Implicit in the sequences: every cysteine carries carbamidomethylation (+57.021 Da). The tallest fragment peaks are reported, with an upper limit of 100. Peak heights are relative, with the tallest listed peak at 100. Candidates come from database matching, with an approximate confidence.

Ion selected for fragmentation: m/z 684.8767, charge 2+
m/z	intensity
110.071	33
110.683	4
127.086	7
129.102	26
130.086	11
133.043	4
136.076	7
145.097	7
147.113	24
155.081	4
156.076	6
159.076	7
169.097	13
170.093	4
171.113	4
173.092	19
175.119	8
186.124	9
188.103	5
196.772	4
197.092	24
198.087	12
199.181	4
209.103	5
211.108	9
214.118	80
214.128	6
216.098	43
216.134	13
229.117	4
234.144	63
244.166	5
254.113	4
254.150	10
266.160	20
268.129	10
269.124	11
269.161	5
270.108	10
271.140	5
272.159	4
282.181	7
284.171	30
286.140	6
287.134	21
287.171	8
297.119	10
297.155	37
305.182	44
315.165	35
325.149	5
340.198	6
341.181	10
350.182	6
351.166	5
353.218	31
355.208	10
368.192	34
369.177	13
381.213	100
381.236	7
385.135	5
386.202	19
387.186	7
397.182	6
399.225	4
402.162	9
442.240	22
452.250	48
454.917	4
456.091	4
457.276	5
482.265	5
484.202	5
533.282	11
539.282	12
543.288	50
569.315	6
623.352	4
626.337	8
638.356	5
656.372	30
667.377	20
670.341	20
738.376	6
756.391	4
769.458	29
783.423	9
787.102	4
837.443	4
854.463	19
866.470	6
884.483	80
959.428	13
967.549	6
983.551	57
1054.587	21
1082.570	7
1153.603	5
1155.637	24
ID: VNTAVDLITSAHK, probability 99%
Mass error: -1.5 ppm
Bond coverage: 11 of 12
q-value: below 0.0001
Order taken from the database: V1-N2
Fragment ions:
110.07 imm H
129.10 y1-H2O
130.09 y1-NH3
145.10 internal-TA-CO
147.11 y1
155.08 internal-TA-H2O
159.08 internal-SA
171.11 internal-AV
173.09 internal-TA
186.12 a2
188.10 internal-NT-CO
197.09 b2-NH3
198.09 internal-NT-H2O
209.10 internal-AH
214.12 b2
216.10 internal-NT
229.12 internal-DL
254.15 internal-TAV-H2O
266.16 y2-H2O
269.12 internal-NTA-H2O
272.16 internal-TAV
284.17 y2
286.14 internal-AVD
287.13 internal-NTA
287.17 a3
297.16 b3-H2O
315.17 b3
355.21 y3
368.19 b4-H2O
369.18 b4-NH3
386.20 b4
387.19 internal-TAVD
397.18 internal-TSAH
399.23 internal-AVDL
442.24 y4
543.29 y5
569.32 y11-H2O^2
626.34 y12-H2O^2
638.36 y6-H2O
656.37 y6
769.46 y7
866.47 y8-H2O
884.48 y8
983.55 y9
1054.59 y10
1155.64 y11

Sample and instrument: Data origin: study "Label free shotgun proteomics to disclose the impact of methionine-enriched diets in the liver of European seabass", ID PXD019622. The sample is from Dicentrarchus labrax. Sample conditions: material: liver; time: 85 days of feeding. Protein digestion was performed with trypsin. Mass spectrometer: Q Exactive.